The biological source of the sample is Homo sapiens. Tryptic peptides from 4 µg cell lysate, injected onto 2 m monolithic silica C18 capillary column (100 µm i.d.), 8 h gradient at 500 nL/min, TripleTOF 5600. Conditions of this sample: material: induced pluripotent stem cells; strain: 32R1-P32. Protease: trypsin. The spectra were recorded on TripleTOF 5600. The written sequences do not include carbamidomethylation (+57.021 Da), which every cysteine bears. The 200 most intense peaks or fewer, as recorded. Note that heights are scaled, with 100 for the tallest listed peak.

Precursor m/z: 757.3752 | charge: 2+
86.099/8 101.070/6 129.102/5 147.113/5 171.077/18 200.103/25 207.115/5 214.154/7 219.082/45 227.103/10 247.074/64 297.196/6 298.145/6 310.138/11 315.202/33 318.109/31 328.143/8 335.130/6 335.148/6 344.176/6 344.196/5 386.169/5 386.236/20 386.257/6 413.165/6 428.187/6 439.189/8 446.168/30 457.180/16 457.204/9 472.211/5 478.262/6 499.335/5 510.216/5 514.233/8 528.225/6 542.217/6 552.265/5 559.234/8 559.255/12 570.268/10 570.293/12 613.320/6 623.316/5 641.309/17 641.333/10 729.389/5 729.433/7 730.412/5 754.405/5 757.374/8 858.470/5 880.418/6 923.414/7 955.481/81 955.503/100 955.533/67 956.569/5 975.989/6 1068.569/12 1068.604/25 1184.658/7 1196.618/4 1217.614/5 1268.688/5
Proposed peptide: DMAQLPETEIAPAK - secure
PTMs: none
Elemental formula: C65H108N16O23S
Theoretical neutral mass: 1512.7494 Da
Mass error: -8.9 ppm
Matched intensity: 50%
Backbone bonds with an ion: 8 of 13
From protein: Microtubule-associated protein 4 (MAP4, P27816)
Species: Homo sapiens
Measured neutral mass: 1512.736 Da
Order not fixed by the main ion series: D1-M2, E7-I10, P12-A13
Peak annotations: immonium L/I at 86.099, immonium Q at 101.070, y1-H2O at 129.102, y1 at 147.113, int. AQ at 200.103, a2 at 219.082, int. PE at 227.103, b2 at 247.074, y3 at 315.202, b3 at 318.109, y4 at 386.236, b4 at 446.168, y9^2+ at 478.262, b5-NH3 at 542.217, b5 at 559.255, int. PETEIA at 641.309, y8 at 858.470, y9 at 955.503, y10 at 1068.604